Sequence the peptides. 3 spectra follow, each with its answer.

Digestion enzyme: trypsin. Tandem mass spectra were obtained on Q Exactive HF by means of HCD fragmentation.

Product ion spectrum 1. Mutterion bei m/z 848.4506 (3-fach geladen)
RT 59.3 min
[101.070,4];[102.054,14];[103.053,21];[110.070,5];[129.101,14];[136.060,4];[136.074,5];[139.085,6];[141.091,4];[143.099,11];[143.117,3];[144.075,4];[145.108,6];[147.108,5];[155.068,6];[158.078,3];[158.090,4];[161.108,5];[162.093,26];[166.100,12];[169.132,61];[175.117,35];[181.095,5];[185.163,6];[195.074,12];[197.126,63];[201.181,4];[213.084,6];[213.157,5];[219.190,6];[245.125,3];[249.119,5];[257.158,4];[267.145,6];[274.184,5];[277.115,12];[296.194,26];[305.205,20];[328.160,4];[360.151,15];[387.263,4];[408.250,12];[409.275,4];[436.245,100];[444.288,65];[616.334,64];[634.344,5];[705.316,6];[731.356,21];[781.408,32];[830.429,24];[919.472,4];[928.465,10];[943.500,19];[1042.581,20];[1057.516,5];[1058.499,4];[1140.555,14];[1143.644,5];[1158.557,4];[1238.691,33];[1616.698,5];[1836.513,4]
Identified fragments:
  175.117 y1
  274.184 y2
  387.263 y3
  444.288 y4
  616.334 y6
  731.356 y7
  830.429 y8
  943.500 y9
  1042.581 y10
  1238.691 y12
  436.245 b1
  634.344 b3
  781.408 b4
  928.465 b5
  1057.516 b6
  1158.557 b7
  158.090 y1-17
  257.158 y2-17
  1140.555 b7-18
  408.250 a1
  169.132 int(PV-28)
  185.163 int(VL-28)
  197.126 int(PV)
  213.157 int(VL)
  245.125 int(FP)
  249.119 int(TF)
  277.115 int(FE)
  296.194 int(PVV)
  409.275 int(PVVL)
  102.054 imm(E)
Best match: [+304.2054]-MPTFFETFPVVLVDGDGIVR [secure, 99%]
Mods: an iTRAQ 8-plex tag on the N-terminus | Precursor mass error: -5.8 ppm | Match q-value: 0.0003 | Observed mass: 2542.330 Da

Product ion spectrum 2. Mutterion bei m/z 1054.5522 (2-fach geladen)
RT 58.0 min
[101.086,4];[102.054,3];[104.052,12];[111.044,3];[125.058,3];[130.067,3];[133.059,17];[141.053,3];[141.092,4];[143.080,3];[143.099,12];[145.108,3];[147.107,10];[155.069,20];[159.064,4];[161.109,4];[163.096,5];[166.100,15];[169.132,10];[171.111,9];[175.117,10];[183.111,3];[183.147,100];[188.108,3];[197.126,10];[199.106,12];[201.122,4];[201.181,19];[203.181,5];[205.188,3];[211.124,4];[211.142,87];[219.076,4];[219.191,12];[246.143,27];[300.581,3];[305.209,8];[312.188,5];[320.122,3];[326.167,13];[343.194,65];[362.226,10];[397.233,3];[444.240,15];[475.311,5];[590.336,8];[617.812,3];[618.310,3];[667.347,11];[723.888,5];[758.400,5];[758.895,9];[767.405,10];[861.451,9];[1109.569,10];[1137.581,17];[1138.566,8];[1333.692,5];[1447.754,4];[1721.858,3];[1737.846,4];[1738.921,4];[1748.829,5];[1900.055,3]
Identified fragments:
  133.059 y1
  246.143 y2
  343.194 y3
  444.240 y4
  362.226 b1
  475.311 b2
  590.336 b3
  861.451 b5
  1137.581 b7
  617.812 b8^2
  1333.692 b9
  667.347 b9^2
  723.888 b10^2
  767.405 b11^2
  326.167 y3-17
  758.400 b11-18^2
  758.895 b11-17^2
  1109.569 a7
  312.188 int(TPL)
  320.122 int(SMT)
  102.054 imm(E)
  104.052 imm(M)
  305.209 intact tag
  618.310 b8^2 iso1
Best match: [+304.2054]-GIDRDFEPVLSMTPLN [secure, 99%]
Mods: an iTRAQ 8-plex tag on the N-terminus | Precursor mass error: -1.3 ppm | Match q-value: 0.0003 | Observed mass: 2107.090 Da

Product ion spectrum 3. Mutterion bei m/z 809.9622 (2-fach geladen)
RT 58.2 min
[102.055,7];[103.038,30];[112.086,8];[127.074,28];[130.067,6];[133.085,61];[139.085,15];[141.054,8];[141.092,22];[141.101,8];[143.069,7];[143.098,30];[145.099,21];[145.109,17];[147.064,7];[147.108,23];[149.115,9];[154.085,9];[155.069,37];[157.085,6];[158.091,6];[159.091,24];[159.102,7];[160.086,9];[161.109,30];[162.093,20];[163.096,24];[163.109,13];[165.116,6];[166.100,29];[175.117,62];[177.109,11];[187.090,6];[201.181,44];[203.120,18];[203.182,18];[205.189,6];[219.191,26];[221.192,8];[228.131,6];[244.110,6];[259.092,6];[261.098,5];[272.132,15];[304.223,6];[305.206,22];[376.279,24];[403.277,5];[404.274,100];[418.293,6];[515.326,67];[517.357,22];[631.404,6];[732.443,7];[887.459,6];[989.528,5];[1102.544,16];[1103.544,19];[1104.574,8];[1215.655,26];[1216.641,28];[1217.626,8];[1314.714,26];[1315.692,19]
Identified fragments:
  175.117 y1
  515.326 y4
  887.459 y7
  1102.544 y9
  404.274 b1
  517.357 b2
  631.404 b3
  732.443 b4
  1104.574 b7
  158.091 y1-17
  272.132 y2-17
  376.279 a1
  112.086 imm(R-17)
  159.091 imm(W)
  305.206 intact tag
  1103.544 y9 iso1
Best match: [+304.2054]-VINTWADIINR [secure, 99%]
Mods: an iTRAQ 8-plex tag on the N-terminus | Precursor mass error: -2.9 ppm | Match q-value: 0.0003 | Observed mass: 1617.910 Da